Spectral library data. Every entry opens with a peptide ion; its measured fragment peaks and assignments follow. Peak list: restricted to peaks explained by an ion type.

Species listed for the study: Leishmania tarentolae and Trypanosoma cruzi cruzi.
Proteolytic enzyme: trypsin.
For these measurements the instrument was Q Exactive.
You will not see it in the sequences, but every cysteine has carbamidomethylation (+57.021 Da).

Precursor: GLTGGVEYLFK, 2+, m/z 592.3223
84.081 16 immonium K-17
86.097 100 immonium L/I
120.080 27 immonium F
129.102 28 y1-18
136.075 65 immonium Y
143.118 89 a2
147.112 21 y1
159.076 26 TG internal
171.112 51 b2
277.154 29 y2-17
294.181 35 y2
407.266 14 y3
699.363 26 y5
855.459 23 y7
912.481 56 y8
1013.521 22 y9
How sure: confident, 99%

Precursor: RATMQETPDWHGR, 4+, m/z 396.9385
110.072 15 immonium H
159.092 22 immonium W
175.119 30 y1
185.091 24 PD-28 internal
213.087 78 PD internal
228.145 49 b2
232.141 40 y2
301.199 41 a3
329.193 100 b3
369.199 76 y3
384.181 85 y6^2+
432.238 34 a4
460.231 42 b4
555.277 90 y4
588.292 38 b5
670.301 33 y5
717.327 19 b6
767.362 77 y6
How sure: confident, 99%

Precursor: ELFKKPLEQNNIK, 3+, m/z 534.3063
120.081 47 immonium F
129.102 100 y1-18
130.086 22 y1-17
147.113 27 y1
215.139 54 a2
225.124 5 b2-18
229.093 3 NN internal
243.133 8 b2
257.197 7 KK internal
260.198 5 y2
276.171 16 FK internal
404.267 2 FKK internal
467.334 2 KKPL internal
488.283 6 y4
599.312 4 y5-17
616.346 5 y5
696.332 2 PLEQNN internal
727.372 2 y6-18
745.386 11 y6
858.461 4 y7
937.505 3 y8-18
955.523 24 y8
1083.613 4 y9
How sure: confident, 99%